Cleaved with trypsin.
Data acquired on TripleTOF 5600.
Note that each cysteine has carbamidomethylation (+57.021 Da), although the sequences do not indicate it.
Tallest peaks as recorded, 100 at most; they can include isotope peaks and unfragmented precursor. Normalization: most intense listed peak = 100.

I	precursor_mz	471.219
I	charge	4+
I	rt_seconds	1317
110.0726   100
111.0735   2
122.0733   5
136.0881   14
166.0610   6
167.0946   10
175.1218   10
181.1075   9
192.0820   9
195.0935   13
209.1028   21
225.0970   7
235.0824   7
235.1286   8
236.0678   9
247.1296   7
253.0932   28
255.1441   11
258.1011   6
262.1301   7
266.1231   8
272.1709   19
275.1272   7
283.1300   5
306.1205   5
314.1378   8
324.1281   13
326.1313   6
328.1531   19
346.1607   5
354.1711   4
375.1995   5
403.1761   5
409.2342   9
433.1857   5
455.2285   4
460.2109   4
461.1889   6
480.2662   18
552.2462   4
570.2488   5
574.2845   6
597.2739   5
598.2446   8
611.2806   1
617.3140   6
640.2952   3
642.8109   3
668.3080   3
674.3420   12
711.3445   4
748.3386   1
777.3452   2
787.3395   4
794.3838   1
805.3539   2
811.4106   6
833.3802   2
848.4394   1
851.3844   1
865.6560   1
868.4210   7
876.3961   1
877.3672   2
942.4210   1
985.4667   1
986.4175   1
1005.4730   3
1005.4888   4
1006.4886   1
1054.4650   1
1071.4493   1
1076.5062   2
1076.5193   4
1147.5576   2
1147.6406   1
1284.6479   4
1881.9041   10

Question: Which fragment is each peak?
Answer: 175.1218: y1; 272.1709: y2; 409.2342: y3; 480.2662: y4; 617.3140: y5; 674.3420: y6; 811.4106: y7; 868.4210: y8; 1005.4888: y9; 1076.5193: y10; 1147.5576: y11; 574.2845: y11++; 642.8109: y12++; 711.3445: y13++; 253.0932: b2; 324.1281: b3; 461.1889: b4; 598.2446: b5; 877.3672: b8; 1071.4493: b10; 255.1441: y2-NH3; 794.3838: y7-NH3; 851.3844: y8-NH3; 235.0824: b2-H2O; 306.1205: b3-H2O; 225.0970: a2; 570.2488: a5; 181.1075: int HA-CO; 209.1028: int HA; 266.1231: int AHG; 346.1607: int HAH; 110.0726: immonium H; 1006.4886: y9 isotope

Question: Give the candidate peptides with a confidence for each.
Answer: DHAHHHAAHGHGHAHPR
Probability correct: 99%

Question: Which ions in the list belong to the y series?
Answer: y1, y2, y3, y4, y5, y6, y7, y8, y9, y10, y11, y12 and y13.

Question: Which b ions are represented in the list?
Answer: b2, b3, b4, b5, b8 and b10.